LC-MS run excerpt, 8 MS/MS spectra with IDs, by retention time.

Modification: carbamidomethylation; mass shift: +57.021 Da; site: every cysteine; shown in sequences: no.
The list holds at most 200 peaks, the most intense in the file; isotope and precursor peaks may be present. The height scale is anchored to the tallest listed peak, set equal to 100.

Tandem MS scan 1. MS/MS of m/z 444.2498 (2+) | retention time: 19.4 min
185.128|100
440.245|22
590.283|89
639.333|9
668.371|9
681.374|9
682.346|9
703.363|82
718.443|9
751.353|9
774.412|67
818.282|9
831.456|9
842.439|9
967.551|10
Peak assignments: [(590.283, "y5"), (703.363, "y6"), (774.412, "y7"), (185.128, "b2")]
Assignment: IAIVSNDR
Confidence: 90%
PTMs: none
Formula: C37H66N12O13
Bonds covered: 3 of 7
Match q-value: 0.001
Protein match: ABC transporter E family member 2 (LOC101490016, A0A1S2YZE0)
Organism: Cicer arietinum

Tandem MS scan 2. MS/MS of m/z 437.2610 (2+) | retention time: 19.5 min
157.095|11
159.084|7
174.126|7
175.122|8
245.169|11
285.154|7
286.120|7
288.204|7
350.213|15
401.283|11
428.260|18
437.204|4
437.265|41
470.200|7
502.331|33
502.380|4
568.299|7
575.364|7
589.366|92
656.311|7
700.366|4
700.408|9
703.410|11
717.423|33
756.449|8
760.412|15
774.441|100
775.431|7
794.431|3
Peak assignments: [(175.122, "y1"), (288.204, "y2"), (401.283, "y3"), (502.331, "y4"), (589.366, "y5"), (717.423, "y6"), (774.441, "y7"), (157.095, "b2"), (285.154, "b3"), (700.408, "y6-NH3"), (350.213, "y6-H2O^2+"), (756.449, "y7-H2O"), (568.299, "b6-H2O"), (428.260, "p-H2O^2+")]
Assignment: VGQSTILR
Confidence: 99%
PTMs: none
Formula: C37H68N12O12
Bonds covered: 7 of 7
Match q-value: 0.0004
Protein match: Leucine aminopeptidase 1-like (LOC101488227, A0A1S2YP09)
Organism: Cicer arietinum

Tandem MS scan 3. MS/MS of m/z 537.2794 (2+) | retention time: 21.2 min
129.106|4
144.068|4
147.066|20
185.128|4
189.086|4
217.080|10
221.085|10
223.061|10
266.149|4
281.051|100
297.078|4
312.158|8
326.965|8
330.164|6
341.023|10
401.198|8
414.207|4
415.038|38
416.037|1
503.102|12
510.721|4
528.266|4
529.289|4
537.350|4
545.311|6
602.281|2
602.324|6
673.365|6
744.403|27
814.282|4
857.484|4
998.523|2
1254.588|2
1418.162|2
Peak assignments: [(545.311, "y4"), (602.324, "y5"), (673.365, "y6"), (744.403, "y7"), (857.484, "y8"), (217.080, "b2"), (330.164, "b3"), (401.198, "b4"), (414.207, "y3-H2O"), (312.158, "b3-H2O"), (189.086, "a2")]
Assignment: DTIAAGIQER
Confidence: 90%
PTMs: none
Formula: C44H76N14O17
Bonds covered: 5 of 9
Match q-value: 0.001
Protein match: alanine transaminase (LOC101489034, A0A1S2YVG4)
Organism: Cicer arietinum

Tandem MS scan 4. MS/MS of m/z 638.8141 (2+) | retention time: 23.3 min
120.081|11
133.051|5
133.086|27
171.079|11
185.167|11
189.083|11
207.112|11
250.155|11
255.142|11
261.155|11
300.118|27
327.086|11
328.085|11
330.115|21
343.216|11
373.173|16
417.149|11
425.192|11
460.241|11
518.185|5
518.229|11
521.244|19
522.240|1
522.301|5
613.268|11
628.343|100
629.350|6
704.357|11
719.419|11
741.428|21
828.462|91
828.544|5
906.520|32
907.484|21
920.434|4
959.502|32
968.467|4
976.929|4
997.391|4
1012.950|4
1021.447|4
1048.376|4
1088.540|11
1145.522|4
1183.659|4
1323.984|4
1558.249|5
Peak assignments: [(628.343, "y6"), (741.428, "y7"), (828.462, "y8"), (959.502, "y9"), (1088.540, "y10"), (171.079, "b2-H2O"), (300.118, "b3-H2O"), (629.350, "y6 isotope")]
Assignment: TSEMSLPTSAPR
Confidence: 90%
PTMs: none
Formula: C52H89N15O20S
Bonds covered: 5 of 11
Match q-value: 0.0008
Protein match: Enhancer of mRNA-decapping protein 4 (LOC101499690, A0A3Q7XA71)
Organism: Cicer arietinum

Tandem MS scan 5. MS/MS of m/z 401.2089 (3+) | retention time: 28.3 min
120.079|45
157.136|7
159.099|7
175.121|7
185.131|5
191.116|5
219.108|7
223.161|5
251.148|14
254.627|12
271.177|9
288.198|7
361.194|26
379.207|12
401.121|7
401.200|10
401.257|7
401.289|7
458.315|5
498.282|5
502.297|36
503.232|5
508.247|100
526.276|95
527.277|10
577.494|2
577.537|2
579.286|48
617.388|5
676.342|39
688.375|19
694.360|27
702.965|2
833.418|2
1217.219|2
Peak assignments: [(175.121, "y1"), (508.247, "y4"), (254.627, "y4^2+"), (579.286, "y5"), (676.342, "y6"), (251.148, "b2"), (379.207, "b3"), (526.276, "b4"), (694.360, "b6"), (361.194, "b3-H2O"), (498.282, "a4"), (120.079, "F immonium"), (527.277, "b4 isotope")]
Assignment: HLQFPAFADR
Confidence: 99%
PTMs: none
Formula: C56H80N16O14
Bonds covered: 6 of 9
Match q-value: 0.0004

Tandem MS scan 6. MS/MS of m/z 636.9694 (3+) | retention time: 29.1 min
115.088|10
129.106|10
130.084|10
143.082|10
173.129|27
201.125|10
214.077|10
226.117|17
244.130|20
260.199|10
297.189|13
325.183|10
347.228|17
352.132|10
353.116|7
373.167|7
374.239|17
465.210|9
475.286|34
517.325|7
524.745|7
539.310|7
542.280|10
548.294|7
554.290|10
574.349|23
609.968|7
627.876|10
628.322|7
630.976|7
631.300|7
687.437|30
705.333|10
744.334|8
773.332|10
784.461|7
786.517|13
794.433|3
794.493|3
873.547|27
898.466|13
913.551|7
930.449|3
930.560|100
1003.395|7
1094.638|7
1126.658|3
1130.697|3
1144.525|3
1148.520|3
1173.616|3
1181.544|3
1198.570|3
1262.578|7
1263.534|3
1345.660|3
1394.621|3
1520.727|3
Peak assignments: [(260.199, "y2"), (347.228, "y3"), (517.325, "y5"), (524.745, "y9^2+"), (1262.578, "y11"), (705.333, "y12^2+"), (130.084, "y1-NH3"), (744.334, "b7-H2O"), (930.449, "b9-H2O"), (773.332, "b14-NH3^2+"), (630.976, "p-H2O^3+"), (631.300, "p-NH3^3+")]
Assignment: QNGSLFDVSHM(+15.99)CGLSLK
Confidence: 90%
PTMs: oxidation on M11
Formula: C80H129N23O27S2
Bonds covered: 6 of 16
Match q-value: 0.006

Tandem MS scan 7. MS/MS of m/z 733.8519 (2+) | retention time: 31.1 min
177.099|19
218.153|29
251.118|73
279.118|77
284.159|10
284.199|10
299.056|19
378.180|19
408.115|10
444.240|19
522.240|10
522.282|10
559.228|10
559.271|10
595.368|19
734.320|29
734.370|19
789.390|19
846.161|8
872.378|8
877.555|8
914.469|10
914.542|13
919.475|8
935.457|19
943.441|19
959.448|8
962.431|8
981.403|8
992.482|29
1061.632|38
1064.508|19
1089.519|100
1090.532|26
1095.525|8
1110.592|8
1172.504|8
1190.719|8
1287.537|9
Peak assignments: [(218.153, "y2"), (444.240, "y4"), (935.457, "y9"), (992.482, "y10"), (1089.519, "y11"), (279.118, "b2"), (378.180, "b3"), (251.118, "a2")]
Assignment: MFVPGFGEASPEAK
Confidence: 90%
PTMs: none
Formula: C67H99N15O20S
Bonds covered: 6 of 13
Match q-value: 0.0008
Protein match: Chaperonin-like RBCX protein 1, chloroplastic (LOC101511259, A0A1S2XAB8)
Organism: Cicer arietinum

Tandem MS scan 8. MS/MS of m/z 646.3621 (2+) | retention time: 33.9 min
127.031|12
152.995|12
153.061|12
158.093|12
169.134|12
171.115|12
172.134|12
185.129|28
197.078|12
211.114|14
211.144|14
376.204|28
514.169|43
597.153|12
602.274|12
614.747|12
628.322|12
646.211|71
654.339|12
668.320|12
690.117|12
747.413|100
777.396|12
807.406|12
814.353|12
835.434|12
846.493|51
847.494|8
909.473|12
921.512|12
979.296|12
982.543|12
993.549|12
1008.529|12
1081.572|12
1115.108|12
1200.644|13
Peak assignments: [(747.413, "y6"), (846.493, "y7"), (993.549, "y8"), (185.129, "b2"), (158.093, "y1-NH3"), (847.494, "y7 isotope")]
Assignment: LANFVPLTNFR
Confidence: 90%
PTMs: none
Formula: C61H94N16O15
Bonds covered: 4 of 10
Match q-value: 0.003
Protein match: Tripeptidyl-peptidase 2 (LOC101494371, A0A1S2XZX7)
Organism: Cicer arietinum

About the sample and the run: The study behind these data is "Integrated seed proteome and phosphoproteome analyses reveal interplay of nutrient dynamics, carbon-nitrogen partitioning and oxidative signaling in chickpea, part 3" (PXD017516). Sample source (organism): Cicer arietinum. Phenol extraction with methanolic ammonium acetate precipitation, TFE-based in-solution trypsin digestion, TiO2 phosphopeptide enrichment; LC-MS/MS on TripleTOF 6600. Proteins were proteolysed with trypsin. MS used: TripleTOF 6600.